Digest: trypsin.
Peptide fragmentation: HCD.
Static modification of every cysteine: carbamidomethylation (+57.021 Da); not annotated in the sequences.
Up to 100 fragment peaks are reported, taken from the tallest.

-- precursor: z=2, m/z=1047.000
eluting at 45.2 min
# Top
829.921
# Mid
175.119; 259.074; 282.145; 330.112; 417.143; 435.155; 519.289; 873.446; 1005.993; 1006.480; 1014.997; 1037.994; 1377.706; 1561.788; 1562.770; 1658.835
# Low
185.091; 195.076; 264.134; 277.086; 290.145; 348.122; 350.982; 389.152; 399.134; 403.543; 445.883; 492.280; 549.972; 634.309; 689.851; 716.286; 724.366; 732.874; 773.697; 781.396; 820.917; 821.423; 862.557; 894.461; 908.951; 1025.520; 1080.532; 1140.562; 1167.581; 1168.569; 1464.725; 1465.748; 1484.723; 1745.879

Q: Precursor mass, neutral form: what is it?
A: Neutral mass: 2091.985 Da; formula: (m/z − 1.00728) × 2.

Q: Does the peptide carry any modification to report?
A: Yes. The peptide carries the following: oxidation on M2.

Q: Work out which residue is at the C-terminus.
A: R, that is, arginine.

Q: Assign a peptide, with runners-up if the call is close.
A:
1) EM[+15.9949]ASPPSPLSGEFLDTKDR [0.99]

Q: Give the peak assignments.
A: [(175.119, "y1+"), (185.091, "internal-SP"), (259.074, "b2-H2O+"), (264.134, "internal-SPP-H2O"), (277.086, "b2+"), (282.145, "internal-SPP"), (290.145, "y2+"), (330.112, "b3-H2O+"), (348.122, "b3+"), (417.143, "b4-H2O+"), (435.155, "b4+"), (492.280, "internal-PPSPL"), (519.289, "y4+"), (634.309, "y5+"), (716.286, "b7+"), (724.366, "y13-NH3++"), (732.874, "y13++"), (781.396, "y14++"), (820.917, "y15-H2O++"), (821.423, "y15-NH3++"), (829.921, "y15++"), (873.446, "y16++"), (894.461, "y7+"), (908.951, "y17++"), (1006.480, "y8-NH3+"), (1014.997, "p-CH4SO++"), (1037.994, "p-H2O++"), (1080.532, "y9+"), (1167.581, "y10+"), (1377.706, "y12+"), (1464.725, "y13+"), (1561.788, "y14+"), (1658.835, "y15+"), (1745.879, "y16+")]

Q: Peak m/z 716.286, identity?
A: The peak at m/z 716.286 is the ion b7+, which here means the first 7 residues (EMASPPS), charge 1+.